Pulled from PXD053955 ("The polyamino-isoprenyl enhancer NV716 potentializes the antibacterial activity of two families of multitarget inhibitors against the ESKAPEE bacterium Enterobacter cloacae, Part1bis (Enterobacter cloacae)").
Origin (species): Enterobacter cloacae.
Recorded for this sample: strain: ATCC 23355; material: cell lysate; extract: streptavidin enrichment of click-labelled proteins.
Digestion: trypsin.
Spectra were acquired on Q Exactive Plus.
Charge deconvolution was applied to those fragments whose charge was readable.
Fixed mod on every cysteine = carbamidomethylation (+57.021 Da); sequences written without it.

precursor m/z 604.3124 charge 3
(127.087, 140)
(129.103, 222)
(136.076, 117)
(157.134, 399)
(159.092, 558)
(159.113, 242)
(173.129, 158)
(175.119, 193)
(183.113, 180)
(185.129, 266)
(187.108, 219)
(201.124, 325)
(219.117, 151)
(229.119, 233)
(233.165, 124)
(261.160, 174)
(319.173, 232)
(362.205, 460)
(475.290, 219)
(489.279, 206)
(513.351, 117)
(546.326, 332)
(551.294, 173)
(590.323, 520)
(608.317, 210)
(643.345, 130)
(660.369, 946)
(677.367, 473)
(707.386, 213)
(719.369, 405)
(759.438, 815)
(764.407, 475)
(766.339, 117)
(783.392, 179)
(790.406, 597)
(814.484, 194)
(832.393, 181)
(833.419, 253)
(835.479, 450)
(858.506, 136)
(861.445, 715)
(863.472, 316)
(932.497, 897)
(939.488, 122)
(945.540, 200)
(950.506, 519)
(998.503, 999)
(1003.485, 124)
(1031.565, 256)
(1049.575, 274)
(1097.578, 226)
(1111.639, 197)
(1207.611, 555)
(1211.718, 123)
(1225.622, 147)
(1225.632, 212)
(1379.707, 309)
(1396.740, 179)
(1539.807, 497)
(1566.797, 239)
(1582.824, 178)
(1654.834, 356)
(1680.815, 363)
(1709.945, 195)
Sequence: LDWK[+43.0058]QVHAAETAVSGR 55% / [+43.0058]-LDWKQVHAAETAVSGR 25%
Same sequence; the site is what is uncertain.
Assignments under the best match: 159.092 imm. W, 159.113 internal VS-CO, 175.119 y1, 187.108 internal VS, 201.124 a2, 229.119 b2, 319.173 y3, 489.279 y5, 590.323 y6, 719.369 y7, 783.392 y14-NH3++, 790.406 y8, 861.445 y9, 998.503 y10, 1097.578 y11, 1207.611 y12-H2O, 1225.632 y12, 1379.707 y13-NH3, 1396.740 y13, 1582.824 y14, 1680.815 y15-NH3